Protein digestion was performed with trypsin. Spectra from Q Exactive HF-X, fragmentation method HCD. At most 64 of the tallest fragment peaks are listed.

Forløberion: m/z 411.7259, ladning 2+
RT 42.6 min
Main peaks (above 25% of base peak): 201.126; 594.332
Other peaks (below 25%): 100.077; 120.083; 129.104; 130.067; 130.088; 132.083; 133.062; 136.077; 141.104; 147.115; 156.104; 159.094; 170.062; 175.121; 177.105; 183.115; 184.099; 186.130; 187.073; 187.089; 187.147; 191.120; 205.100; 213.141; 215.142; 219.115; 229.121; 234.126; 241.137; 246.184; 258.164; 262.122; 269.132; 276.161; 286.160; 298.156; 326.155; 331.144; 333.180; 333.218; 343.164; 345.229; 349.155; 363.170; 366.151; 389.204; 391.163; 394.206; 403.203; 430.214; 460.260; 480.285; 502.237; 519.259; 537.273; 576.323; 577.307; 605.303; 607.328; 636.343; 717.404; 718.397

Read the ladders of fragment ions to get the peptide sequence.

The precursor ion (m/z 411.7259, charge 2+) has a neutral mass of 821.437 Da.

y ions in order from the C-terminus, measured from water plus a proton (19.018):
y1 147.115: +128.097 = K
y2 246.184: +99.069 = V
y3 333.218: +87.034 = S
y4 480.285: +147.067 = F
y5 594.332: +114.047 = N
Beyond the last y ion, up to the whole peptide (MH+): 228.11 = a gap that could be D + L/I, or E + V, or M + P

Take a proton (1.007) as the start and read the b series from the N-terminus:
b2 229.121: +228.114 = a gap that could be D + L/I, or E + V
b3 343.164: +114.043 = N

These steps get as far as [228.114 Da]NFSVK, leaving the gaps open.

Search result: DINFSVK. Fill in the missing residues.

DI weighs 228.111, for the gap of 228.114.
The whole peptide comes to 821.428 Da, against 821.437 measured.

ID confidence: 99%
Peak annotations: 120.083 = imm F, 129.104 = y1-H2O, 130.088 = y1-NH3, 147.115 = y1, 201.126 = a2, 229.121 = b2, 234.126 = NF-CO internal, 246.184 = y2, 262.122 = NF internal, 331.144 = NFS-H2O internal, 333.218 = y3, 343.164 = b3, 349.155 = NFS internal, 480.285 = y4, 576.323 = y5-H2O, 577.307 = y5-NH3, 594.332 = y5